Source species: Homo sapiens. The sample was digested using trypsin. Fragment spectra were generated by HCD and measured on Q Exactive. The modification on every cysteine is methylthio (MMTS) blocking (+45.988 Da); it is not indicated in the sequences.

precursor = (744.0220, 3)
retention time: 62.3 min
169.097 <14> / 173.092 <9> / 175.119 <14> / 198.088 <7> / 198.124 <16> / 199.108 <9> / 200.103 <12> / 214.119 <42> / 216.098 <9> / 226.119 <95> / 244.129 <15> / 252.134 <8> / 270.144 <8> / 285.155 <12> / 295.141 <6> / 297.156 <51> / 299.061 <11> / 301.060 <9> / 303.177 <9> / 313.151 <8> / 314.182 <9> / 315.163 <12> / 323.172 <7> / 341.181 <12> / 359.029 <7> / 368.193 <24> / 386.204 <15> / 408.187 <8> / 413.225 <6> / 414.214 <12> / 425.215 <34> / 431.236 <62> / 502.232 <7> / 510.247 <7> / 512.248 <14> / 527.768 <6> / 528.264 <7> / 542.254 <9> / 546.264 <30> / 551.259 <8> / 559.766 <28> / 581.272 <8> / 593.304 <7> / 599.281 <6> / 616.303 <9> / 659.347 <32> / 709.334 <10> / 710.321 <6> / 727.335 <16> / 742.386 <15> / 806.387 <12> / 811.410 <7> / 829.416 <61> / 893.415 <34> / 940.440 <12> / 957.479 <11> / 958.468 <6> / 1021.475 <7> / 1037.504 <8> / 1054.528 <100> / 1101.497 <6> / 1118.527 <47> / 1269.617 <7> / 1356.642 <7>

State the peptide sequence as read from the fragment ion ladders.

Charge 3+ and m/z 744.0220 put the neutral mass of the precursor at 2229.044 Da.

y ions read from the C-terminal end; the starting point is water plus a proton (19.018):
y1 175.119: +156.101 = R
y2 303.177: +128.058 = Q
y3 431.236: +128.059 = Q
y4 546.264: +115.028 = D
y5 659.347: +113.083 = L/I
y6 806.387: +147.040 = M(+15.99)
y7 893.415: +87.028 = S
y8 1021.475: +128.060 = Q
y9 1118.527: +97.052 = P
What remains between the final y ion and the whole peptide (MH+)? 1111.52 = unidentified residues

Stepping through the b ions from the N-terminus, beginning from a proton (1.007):
b ion 214.119: +213.112 = perhaps G + R, or N + V (order unknown)
b ion 285.155: +71.036 = A
b ion 386.204: +101.049 = T

From b 386.204, y 1118.527 and the neutral mass: 726.33 = unidentified residues

From these steps alone: (213.112 Da)AT(726.33 Da)PQSM(ox)LDQQR. L = Leu or Ile.

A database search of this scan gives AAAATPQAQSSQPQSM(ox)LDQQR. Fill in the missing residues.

- AAA: calculated 213.111, observed 213.112
- PQAQSSQ: calculated 726.330, observed 726.33
Calculated mass 2229.044 Da; observed 2229.044 Da.

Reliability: 99%
Peak identities:
| m/z | ion |
|---|---|
| 1054.528 | y9-64 |
| 226.119 | AAT-18 internal |
| 431.236 | y3 |
| 829.416 | y7-64 |
| 297.156 | PQA internal |
| 1118.527 | y9 |
| 214.119 | b3 |
| 425.215 | PQAQ internal |
| 893.415 | y7 |
| 659.347 | y5 |
| 546.264 | y4 |
| 559.766 | y9^2 |
| 368.193 | b5-18 |
| 244.129 | AAT internal |
| 386.204 | b5 |
| 742.386 | y6-64 |
| 175.119 | y1 |
| 512.248 | PQAQS internal |
| 806.387 | y6 |
| 341.181 | AATP internal |
| 285.155 | b4 |
| 414.214 | y3-17 |
| 957.479 | y8-64 |
| 303.177 | y2 |
| 270.144 | ATP internal |
| 313.151 | SQP internal |
| 551.259 | y9-17^2 |
| 252.134 | ATP-18 internal |
| 1356.642 | y12-64 |
| 1021.475 | y8 |
| 1269.617 | y11-64 |
| 502.232 | y8-18^2 |
| 593.304 | b7-18 |
| 1101.497 | y9-17 |
| 527.768 | y9-64^2 |
| 599.281 | PQAQSS internal |
| 295.141 | SQP-18 internal |
| 413.225 | y3-18 |